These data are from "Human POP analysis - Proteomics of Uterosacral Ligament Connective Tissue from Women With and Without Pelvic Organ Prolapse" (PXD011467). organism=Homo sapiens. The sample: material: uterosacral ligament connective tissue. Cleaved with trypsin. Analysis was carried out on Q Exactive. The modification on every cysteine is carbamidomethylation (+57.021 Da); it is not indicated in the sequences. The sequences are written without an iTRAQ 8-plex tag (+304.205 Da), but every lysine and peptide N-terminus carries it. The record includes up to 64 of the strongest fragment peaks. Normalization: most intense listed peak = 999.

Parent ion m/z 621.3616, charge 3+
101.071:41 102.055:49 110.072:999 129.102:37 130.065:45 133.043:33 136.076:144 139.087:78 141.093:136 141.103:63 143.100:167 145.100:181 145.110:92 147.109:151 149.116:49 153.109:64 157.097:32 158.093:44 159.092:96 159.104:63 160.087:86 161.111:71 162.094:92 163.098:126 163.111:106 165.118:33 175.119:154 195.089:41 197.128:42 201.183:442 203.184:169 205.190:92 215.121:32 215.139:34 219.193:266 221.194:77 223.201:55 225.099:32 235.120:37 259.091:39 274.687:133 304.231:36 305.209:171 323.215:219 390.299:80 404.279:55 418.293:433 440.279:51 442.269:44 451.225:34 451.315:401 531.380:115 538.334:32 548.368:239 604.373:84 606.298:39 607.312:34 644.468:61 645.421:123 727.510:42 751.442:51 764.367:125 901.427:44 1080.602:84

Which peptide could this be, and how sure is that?
- LWFTLDHPPK 99%

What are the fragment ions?
imm H (110.072), imm W (159.092), TL-H2O internal (197.128), TL internal (215.139), y(2)²⁺ (274.687), cleaved tag (305.209), y(3)²⁺ (323.215), a(1) (390.299), b(1) (418.293), y(1) (451.315), y(2) (548.368), b(2) (604.373), y(3) (645.421), b(3) (751.442), b(6) (1080.602)

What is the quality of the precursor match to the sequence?
The error is -4.4 ppm relative to the theoretical m/z of 621.3643.